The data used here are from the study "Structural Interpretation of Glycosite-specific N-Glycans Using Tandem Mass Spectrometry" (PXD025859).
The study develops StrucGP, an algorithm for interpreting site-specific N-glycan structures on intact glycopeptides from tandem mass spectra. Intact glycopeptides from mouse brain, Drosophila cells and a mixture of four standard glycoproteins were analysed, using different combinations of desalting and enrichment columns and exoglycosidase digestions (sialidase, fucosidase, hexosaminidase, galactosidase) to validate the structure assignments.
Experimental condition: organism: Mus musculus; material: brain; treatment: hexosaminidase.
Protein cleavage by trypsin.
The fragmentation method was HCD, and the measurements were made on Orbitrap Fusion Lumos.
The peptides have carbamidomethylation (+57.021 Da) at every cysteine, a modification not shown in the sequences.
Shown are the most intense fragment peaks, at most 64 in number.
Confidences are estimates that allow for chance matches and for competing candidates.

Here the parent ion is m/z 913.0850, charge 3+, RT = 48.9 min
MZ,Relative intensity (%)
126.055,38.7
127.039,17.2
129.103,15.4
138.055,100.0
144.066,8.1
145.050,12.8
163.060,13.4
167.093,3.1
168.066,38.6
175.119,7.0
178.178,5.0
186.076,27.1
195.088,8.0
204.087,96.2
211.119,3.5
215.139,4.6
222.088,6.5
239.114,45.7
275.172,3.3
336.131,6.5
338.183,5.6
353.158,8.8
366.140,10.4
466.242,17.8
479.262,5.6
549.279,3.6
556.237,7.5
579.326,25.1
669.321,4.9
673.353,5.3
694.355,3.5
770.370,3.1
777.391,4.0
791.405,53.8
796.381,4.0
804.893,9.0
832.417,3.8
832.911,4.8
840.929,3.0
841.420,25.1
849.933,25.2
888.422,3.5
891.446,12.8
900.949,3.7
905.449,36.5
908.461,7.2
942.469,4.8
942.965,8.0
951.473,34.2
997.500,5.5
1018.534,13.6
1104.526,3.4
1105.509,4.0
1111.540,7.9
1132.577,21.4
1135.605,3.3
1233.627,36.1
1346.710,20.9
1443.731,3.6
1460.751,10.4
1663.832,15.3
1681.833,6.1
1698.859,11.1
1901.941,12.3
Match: THNLTNLNPDLQYR, glycosylated (about 1038 Da of glycan, composition uncertain)
Estimated probability: 90%
What each peak is:
mz,ion
138.055,HexNAc fragment oxonium
144.066,HexNAc fragment oxonium
168.066,HexNAc-2H2O oxonium
175.119,y1
186.076,HexNAc-H2O oxonium
204.087,HexNAc oxonium
211.119,a2
215.139,int LT
239.114,b2
336.131,b3-NH3
338.183,y2
353.158,b3
366.140,HexHexNAc oxonium
466.242,b4
549.279,b5-H2O
579.326,y4
694.355,y5
777.391,b7-NH3
791.405,y6
849.933,Y0 2+
888.422,y7-NH3
905.449,y7
908.461,b8
951.473,Y1 2+
1018.534,y8
1132.577,y9
1233.627,b11
1346.710,y11
1443.731,y12-NH3
1460.751,y12
1698.859,Y0
1901.941,Y1